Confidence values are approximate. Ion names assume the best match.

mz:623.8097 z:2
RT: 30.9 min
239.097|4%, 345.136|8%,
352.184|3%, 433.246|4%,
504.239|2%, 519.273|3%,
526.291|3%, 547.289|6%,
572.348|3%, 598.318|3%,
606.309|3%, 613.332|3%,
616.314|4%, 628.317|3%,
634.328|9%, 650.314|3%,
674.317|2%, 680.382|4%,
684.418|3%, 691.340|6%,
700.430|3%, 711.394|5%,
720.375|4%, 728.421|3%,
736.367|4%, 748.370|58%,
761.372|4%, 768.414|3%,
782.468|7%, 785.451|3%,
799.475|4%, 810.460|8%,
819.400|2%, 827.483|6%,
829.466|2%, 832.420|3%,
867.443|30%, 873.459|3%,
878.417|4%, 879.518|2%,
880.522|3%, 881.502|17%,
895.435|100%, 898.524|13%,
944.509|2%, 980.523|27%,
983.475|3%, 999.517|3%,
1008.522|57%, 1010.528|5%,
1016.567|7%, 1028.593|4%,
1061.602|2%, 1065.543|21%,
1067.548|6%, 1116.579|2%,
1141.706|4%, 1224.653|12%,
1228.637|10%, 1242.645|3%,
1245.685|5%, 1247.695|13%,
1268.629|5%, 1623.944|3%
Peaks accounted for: y2 (239.097) | y3 (352.184) | b3 (433.246) | b4 (547.289) | b5 (634.328) | b6 (691.340) | b7 (748.370) | b8 (895.435) | b9 (1008.522) | b10 (1065.543) | b5-H2O (616.314) | b6-NH3 (674.317) | b8-NH3 (878.417) | a7 (720.375) | a8 (867.443) | a9 (980.523)
Top candidate: RYLNSGGFIGY
Estimated confidence: very high, 99%
Alternative assignments: -
PTMs: none
Theoretical neutral mass: 1245.6142 Da
Precursor mass error: -7.5 ppm
Explained intensity: 60%
Cleavages seen: 8 of 10
Protein: Procollagen-lysine,2-oxoglutarate 5-dioxygenase 2 (PLOD2, O00469)
Taxon: Homo sapiens
Stretches of unproven order: R1-L3

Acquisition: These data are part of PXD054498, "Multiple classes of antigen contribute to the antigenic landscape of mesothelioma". Material from Homo sapiens was analysed. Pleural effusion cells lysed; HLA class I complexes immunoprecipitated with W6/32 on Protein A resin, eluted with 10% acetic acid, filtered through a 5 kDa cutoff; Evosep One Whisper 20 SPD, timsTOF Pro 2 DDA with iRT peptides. The sample: material: pleural effusion cells; clinical group: epithelioid malignant pleural mesothelioma; extract: HLA class I peptides (W6/32 immunoprecipitation). No protease step here; the peptides were measured undigested. Instrument: Bruker Daltonics timsTOF series.